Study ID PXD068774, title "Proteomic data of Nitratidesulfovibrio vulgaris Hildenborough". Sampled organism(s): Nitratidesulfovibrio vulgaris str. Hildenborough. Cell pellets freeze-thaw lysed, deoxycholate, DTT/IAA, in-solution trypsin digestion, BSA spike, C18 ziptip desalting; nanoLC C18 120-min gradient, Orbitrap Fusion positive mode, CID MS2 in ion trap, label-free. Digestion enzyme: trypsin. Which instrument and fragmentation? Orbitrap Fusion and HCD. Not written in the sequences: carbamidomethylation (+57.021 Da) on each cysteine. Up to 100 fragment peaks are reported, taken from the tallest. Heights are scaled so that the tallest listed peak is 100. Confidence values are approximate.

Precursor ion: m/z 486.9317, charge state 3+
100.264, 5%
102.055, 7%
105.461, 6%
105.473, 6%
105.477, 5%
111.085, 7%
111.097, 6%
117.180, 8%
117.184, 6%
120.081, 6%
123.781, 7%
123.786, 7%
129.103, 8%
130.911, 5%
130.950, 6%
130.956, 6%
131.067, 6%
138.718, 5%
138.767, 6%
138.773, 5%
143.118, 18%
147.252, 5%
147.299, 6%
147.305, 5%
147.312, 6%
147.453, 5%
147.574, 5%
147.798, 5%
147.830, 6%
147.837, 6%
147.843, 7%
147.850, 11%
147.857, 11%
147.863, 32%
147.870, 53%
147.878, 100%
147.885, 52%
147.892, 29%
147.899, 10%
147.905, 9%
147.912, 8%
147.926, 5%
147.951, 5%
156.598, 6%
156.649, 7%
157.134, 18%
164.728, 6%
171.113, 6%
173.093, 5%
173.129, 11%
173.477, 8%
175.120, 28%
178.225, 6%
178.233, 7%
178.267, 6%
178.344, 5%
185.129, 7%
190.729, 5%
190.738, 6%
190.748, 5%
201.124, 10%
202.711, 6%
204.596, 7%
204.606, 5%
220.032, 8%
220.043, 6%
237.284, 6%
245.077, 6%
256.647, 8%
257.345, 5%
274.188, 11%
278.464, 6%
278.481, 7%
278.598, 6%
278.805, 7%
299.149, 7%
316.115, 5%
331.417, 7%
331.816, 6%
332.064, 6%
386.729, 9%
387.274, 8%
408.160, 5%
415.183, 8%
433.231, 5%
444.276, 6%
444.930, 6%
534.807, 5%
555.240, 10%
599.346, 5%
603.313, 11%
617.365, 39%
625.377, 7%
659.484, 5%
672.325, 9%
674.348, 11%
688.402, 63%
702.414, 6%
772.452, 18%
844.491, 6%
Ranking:
1. VADEVTGVAETLVR: high, 99%
Modifications: none
Monoisotopic mass: 1457.7726 Da
Mass error: +0.5 ppm
Matched intensity: 20%
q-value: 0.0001
Fragment ions: 175.120 is y1, 274.188 is y2, 387.274 is y3, 617.365 is y5, 688.402 is y6, 844.491 is y8, 171.113 is b2, 415.183 is b4, 672.325 is b7, 599.346 is y5-H2O, 143.118 is a2, 102.055 is imm E